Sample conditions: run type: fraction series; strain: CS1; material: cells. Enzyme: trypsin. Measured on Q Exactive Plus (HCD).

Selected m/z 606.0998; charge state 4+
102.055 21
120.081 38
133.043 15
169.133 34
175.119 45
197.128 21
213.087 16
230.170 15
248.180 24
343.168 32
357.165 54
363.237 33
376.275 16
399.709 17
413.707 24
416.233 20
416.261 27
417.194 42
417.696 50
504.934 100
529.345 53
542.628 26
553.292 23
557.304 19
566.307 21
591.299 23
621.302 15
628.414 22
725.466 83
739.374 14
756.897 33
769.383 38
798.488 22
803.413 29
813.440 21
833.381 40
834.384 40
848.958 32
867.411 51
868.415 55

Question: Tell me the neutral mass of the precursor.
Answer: 2420.370 Da, which is the difference m/z − 1.00728 multiplied by 4.

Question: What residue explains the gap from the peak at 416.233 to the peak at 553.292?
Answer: Subtraction gives 137.059, which matches the residue mass of histidine (H) (137.059).

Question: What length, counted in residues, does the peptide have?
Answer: It contains 18 residues.

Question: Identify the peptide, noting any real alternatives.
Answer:
#1 [+229.1629]-ADHC[+57.0215]IVK[+229.1629]DDLAPVLAAVR | confident, 99%

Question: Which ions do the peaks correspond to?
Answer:
133.043	immonium C(cam)
169.133	int PV-CO
175.119	y1
197.128	int PV
230.170	cleaved tag
357.165	b4^2
363.237	y7^2
413.707	b5^2
416.233	b2
416.261	y4
504.934	b9^3
529.345	y5
542.628	b10^3
553.292	b3
566.307	b11^3
628.414	y6
725.466	y7
756.897	b9^2
798.488	y13^2
813.440	b10^2
848.958	b11^2
Likely also present: [+229.1629]-M[+15.9949]VDFEIPDAM[+15.9949]LDR, 3+, precursor 604.96. Ions: b3 591.299, y5 621.302, y7 833.381, b5 867.411